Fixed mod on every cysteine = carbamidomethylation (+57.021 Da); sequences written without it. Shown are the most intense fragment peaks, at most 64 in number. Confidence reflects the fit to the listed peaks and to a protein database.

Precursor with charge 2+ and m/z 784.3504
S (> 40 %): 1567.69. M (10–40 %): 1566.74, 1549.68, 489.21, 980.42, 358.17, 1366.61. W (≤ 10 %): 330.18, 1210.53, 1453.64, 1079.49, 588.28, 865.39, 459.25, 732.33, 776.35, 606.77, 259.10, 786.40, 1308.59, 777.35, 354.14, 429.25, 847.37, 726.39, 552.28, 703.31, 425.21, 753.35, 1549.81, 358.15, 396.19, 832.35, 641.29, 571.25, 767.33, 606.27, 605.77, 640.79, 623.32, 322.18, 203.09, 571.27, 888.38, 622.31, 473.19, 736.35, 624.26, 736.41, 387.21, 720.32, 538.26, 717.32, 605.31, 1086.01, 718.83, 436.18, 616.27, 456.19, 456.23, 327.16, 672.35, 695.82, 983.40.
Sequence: NSGVMVDENYHFR
Estimated probability: 99%
Formula: C67H98N20O22S
Theoretical neutral mass: 1566.6885 Da
Bond coverage: 11 of 12
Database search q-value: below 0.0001
Species: Akkermansia muciniphila
Neutral mass: 1566.686 Da
Peak labels:
* 259.10 = b3
* 322.18 = y2
* 330.18 = a4
* 358.17 = b4
* 387.21 = internal-GVMV
* 459.25 = y3
* 489.21 = b5
* 571.25 = b6-17
* 588.28 = b6
* 605.77 = y9^2+
* 606.27 = y9^2+ iso1
* 622.31 = y4
* 703.31 = b7
* 718.83 = y12-17^2+
* 736.35 = y5
* 832.35 = b8
* 847.37 = y6-18
* 865.39 = y6
* 980.42 = y7
* 1079.49 = y8
* 1210.53 = y9
* 1366.61 = y11
* 1453.64 = y12
* 1567.69 = precursor

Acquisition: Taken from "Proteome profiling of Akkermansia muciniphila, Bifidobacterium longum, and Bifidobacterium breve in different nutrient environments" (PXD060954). The sample was prepared from Akkermansia muciniphila ATCC BAA-835. The sample: strain: ATCC BAA-835; treatment: monoculture; medium: BHI base medium; material: cell pellet; time: 24 h. The proteins underwent trypsin digestion. These spectra were measured on timsTOF Pro.